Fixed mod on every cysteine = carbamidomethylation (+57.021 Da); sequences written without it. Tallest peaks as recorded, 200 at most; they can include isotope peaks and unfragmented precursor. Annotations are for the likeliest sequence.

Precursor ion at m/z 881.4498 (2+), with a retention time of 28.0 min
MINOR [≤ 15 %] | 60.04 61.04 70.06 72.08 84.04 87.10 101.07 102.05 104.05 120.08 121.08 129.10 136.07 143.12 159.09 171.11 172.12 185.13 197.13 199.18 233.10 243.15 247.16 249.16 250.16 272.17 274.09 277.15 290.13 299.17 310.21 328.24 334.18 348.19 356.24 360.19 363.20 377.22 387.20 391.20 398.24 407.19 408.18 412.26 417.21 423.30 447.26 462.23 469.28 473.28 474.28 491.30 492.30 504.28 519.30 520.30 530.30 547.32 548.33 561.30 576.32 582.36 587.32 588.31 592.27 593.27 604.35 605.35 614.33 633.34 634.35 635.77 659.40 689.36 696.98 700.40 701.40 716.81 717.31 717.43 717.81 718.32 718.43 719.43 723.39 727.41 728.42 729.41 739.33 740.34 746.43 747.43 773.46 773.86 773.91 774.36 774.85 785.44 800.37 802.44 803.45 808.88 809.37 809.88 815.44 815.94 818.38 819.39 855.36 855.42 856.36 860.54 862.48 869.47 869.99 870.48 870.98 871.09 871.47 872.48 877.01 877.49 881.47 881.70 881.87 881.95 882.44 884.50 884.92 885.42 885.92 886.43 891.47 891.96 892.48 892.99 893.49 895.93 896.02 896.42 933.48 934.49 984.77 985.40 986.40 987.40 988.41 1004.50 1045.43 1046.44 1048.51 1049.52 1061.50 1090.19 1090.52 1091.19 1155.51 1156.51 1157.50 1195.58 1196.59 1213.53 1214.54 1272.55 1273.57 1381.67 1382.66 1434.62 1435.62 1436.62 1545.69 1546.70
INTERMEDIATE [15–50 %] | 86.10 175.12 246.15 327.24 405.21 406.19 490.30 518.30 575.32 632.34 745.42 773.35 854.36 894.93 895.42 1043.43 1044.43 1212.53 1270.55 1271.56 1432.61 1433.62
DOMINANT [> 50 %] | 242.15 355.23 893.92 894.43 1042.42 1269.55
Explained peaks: none
Likeliest peptide: unidentified
Measured neutral mass: 1760.885 Da

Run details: The sample was taken from Equus caballus. Conditions of this sample: material: spermatozoa; method: UHPLC-Q-TOF MS/MS, positive mode. Protease for the digest: trypsin. Which fragmentation method? CID.